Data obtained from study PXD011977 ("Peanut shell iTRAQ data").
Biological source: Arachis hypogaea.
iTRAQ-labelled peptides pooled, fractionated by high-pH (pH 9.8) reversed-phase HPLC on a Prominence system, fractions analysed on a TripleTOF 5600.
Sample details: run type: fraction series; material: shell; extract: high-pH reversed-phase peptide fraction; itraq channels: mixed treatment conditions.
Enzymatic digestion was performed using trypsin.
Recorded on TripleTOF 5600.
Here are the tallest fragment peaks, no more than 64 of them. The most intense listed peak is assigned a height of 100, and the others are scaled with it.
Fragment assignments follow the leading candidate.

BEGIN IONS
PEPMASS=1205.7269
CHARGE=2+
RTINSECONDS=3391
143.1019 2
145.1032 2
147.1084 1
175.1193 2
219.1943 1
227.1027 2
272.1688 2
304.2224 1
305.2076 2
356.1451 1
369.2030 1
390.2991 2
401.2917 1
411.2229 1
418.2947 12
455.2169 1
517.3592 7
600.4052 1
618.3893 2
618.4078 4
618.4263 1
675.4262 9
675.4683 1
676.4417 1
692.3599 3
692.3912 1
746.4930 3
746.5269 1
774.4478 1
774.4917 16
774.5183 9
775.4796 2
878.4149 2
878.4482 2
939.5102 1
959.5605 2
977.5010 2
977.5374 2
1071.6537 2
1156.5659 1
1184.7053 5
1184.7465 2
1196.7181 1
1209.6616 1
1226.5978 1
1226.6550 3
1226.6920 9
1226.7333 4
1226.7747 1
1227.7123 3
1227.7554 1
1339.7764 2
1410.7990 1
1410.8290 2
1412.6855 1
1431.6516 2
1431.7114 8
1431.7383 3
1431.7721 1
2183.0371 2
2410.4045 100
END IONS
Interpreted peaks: 2410.40 [prec] | 774.49 [b5] | 418.29 [b1] | 675.43 [b4] | 1226.69 [y12] | 517.36 [b2] | 1184.71 [b9] | 618.41 [b3] | 305.21 [intact tag] | 1071.65 [b8] | 1339.78 [y13] | 959.56 [y9] | 1410.83 [y14] | 175.12 [y1] | 390.30 [a1] | 401.29 [y3] | 600.41 [b3-H2O] | 1209.66 [y12-NH3] | 411.22 [internal-PEAI] | 1196.72 [prec-H2O(2+)]
Best candidate: [iTRAQ8plex]-IVTGVPEAIPGIGSSVVELLR
Probability correct: 0.99
Runners-up: none
Modified residues: an iTRAQ 8-plex tag on the N-terminus | Elemental formula: C102[13C]7H188N27[15N]O32 | Precursor mass error: +10.1 ppm | Intensity explained: 69% | Backbone bonds with an ion: 11 of 20 | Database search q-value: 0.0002 | Neutral mass: 2409.439 Da